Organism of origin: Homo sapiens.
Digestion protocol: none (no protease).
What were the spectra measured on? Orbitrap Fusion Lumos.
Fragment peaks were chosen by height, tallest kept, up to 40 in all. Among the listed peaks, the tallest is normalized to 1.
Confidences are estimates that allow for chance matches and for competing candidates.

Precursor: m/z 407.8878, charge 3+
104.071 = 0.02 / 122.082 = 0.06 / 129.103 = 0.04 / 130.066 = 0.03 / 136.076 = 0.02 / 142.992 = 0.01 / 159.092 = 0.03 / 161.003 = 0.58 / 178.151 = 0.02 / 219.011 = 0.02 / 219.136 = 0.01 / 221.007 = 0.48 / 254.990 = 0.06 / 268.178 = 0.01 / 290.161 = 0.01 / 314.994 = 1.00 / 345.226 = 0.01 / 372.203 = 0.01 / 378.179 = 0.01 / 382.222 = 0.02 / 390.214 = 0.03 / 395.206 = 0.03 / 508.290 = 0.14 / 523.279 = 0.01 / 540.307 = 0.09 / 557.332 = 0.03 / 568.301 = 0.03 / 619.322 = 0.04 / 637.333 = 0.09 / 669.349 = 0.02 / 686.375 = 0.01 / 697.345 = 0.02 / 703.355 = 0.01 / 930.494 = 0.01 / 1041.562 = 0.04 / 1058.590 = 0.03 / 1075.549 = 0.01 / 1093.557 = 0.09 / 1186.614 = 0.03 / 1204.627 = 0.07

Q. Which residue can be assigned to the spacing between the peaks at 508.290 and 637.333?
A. The match is glutamate (E): gap 129.043, residue mass 129.043.

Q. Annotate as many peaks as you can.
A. [(395.206, "y3 +RGY"), (508.290, "y4 +I"), (637.333, "y5 +E"), (1093.557, "y8 +RNW"), (378.179, "y3-NH3"), (619.322, "y5-H2O"), (1075.549, "y8-H2O"), (268.178, "b2-NH3"), (382.222, "b3-NH3"), (568.301, "b4-NH3"), (697.345, "b5-NH3"), (136.076, "immonium Y"), (159.092, "immonium W")]

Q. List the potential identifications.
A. KRNWEIRGY
Conf.: 99%
Alternatives: none